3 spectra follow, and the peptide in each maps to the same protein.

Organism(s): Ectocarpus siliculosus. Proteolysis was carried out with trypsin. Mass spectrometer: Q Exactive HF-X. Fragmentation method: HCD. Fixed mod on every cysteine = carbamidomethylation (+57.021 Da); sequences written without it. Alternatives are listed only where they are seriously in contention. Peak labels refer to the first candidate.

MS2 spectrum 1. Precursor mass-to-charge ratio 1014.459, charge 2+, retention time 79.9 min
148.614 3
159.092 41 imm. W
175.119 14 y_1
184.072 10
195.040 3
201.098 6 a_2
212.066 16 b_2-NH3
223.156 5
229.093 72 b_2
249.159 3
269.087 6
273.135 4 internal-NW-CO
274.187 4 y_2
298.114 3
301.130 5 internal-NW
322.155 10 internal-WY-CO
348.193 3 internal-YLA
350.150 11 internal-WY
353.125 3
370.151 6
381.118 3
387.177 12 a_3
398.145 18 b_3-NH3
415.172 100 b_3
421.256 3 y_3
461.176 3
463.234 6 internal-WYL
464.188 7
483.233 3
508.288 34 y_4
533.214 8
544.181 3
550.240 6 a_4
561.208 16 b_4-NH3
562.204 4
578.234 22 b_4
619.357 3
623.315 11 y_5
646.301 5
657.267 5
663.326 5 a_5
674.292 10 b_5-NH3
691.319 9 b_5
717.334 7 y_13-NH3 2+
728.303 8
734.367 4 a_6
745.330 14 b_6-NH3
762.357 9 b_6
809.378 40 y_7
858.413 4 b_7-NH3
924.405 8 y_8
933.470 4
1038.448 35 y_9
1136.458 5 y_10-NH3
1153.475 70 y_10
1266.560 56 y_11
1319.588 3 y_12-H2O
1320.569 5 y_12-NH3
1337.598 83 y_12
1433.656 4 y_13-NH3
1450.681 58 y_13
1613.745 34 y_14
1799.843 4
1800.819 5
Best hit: NNWYLAIDNDGEDSFVR (confidence 99%)

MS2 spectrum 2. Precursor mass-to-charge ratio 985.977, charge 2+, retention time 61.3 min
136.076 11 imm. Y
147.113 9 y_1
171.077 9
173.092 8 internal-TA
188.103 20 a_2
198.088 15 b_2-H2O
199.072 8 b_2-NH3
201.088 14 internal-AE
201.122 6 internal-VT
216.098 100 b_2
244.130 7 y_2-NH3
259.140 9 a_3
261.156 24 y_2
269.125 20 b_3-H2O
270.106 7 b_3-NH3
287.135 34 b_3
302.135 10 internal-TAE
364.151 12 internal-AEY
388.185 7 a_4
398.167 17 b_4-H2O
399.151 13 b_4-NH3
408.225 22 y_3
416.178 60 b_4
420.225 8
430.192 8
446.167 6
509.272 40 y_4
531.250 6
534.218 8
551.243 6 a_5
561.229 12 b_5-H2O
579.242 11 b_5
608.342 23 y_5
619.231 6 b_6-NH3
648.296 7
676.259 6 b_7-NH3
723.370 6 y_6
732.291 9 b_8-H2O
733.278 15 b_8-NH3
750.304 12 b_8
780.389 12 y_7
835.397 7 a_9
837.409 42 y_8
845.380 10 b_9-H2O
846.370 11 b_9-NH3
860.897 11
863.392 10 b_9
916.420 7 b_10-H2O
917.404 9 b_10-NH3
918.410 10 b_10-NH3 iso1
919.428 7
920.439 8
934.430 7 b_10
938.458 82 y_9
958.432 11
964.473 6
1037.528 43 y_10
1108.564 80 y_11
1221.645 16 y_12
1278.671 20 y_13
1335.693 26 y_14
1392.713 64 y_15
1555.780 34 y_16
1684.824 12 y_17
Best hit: NTAEYGGGIAVTGGDVTFNK (confidence 99%)

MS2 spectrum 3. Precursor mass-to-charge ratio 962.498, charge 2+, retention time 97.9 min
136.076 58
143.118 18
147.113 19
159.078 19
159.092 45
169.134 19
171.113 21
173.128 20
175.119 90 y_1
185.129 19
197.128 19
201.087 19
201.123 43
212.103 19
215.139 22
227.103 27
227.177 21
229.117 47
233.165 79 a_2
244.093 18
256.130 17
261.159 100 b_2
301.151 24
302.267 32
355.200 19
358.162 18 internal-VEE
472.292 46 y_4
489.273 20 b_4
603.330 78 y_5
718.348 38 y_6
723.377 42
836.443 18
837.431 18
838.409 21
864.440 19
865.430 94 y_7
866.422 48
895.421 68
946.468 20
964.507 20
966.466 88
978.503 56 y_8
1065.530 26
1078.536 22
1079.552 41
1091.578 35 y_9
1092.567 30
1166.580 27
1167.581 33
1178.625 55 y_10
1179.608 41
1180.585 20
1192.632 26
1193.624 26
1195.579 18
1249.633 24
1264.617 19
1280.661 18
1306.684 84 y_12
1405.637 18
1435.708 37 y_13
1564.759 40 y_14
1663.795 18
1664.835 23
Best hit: FIVEEGASLIFDMPVTR (confidence 99%)

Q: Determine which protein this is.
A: Uncharacterized protein (Esi_0115_0034, D7FHY2).

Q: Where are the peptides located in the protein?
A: FIVEEGASLIFDMPVTR (88-104), NNWYLAIDNDGEDSFVR (184-200), NTAEYGGGIAVTGGDVTFNK (299-318).

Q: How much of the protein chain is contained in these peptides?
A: The sequence coverage is 54 of 396 residues, equal to 14%.